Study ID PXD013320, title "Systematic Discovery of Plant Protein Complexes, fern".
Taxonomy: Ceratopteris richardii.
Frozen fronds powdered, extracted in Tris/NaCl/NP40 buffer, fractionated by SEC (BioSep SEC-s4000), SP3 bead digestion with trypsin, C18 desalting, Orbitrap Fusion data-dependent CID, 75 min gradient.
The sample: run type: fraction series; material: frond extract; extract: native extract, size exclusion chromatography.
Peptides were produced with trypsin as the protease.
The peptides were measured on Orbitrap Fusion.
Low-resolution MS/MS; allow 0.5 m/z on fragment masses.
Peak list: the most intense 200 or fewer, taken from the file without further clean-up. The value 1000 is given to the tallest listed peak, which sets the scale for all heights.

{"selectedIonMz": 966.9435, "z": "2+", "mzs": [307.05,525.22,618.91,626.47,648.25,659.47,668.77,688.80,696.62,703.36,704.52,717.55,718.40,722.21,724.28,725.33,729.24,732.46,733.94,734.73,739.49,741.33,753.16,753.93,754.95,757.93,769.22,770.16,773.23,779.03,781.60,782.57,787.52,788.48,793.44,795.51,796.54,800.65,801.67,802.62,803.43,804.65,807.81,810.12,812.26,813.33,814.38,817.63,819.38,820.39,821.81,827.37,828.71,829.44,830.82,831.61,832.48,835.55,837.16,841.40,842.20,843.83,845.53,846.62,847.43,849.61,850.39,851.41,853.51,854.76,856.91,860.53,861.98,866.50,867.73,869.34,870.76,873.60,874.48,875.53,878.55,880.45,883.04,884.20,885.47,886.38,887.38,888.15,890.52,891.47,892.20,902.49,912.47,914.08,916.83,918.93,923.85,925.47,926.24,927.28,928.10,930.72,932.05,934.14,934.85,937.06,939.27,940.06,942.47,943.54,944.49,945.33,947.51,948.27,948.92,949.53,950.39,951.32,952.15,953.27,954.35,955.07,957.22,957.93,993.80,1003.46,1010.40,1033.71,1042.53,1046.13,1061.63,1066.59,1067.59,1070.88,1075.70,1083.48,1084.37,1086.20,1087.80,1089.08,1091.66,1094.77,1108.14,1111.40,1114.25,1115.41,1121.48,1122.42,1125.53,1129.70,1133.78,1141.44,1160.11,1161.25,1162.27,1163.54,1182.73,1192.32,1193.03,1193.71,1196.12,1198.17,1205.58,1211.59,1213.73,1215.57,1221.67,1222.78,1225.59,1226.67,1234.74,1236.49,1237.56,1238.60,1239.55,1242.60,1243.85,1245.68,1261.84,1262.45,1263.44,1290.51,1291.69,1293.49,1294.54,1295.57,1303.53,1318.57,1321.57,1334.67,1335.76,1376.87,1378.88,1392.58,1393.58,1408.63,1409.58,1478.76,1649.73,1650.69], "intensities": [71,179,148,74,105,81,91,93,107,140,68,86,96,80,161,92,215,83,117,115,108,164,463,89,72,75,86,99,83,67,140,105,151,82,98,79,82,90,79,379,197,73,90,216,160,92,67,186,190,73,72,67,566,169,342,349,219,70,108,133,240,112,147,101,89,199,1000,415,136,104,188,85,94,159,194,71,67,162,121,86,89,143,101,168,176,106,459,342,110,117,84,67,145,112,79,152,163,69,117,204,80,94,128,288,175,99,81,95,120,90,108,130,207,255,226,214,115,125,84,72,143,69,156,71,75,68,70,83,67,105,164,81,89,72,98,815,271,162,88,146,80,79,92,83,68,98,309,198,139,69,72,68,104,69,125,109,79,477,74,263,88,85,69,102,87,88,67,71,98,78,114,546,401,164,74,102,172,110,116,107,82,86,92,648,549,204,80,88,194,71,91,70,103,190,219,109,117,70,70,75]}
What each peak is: y2 (307.05) | y4 (525.22) | y6 (753.16) | y7 (850.39) | y10 (1121.48) | y11 (1192.32) | y12 (1321.57) | y13 (1392.58) | y16 (1649.73) | b7 (741.33) | b8 (812.26) | b9 (869.34) | b11 (1083.48) | b13 (1293.49) | b14 (1408.63) | y12-H2O (1303.53) | p-H2O++ (957.93) | b8 iso1 (813.33) | y7 iso1 (851.41) | b11 iso1 (1084.37) | y10 iso1 (1122.42) | b13 iso1 (1294.54) | b14 iso1 (1409.58) | y16 iso1 (1650.69)
Ranking:
1. WPGAEAEAGVDPLDAFC[+57.0215]K	very strong
Modified residues: carbamidomethylation on C17 | Elemental formula: C86H125N21O28S | Intensity explained: 23% | Bond coverage: 11 of 17 | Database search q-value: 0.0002 | From protein: Glyceraldehyde-3-phosphate dehydrogenase (KP509_32G068400, A0A8T2QUK8) | Position in protein: 405-422 | Species: Ceratopteris richardii | Neutral mass: 1931.872 Da | Order not shown by the fragments: W1-P2, G3-E5, V10-D11, A15-F16, C17-K18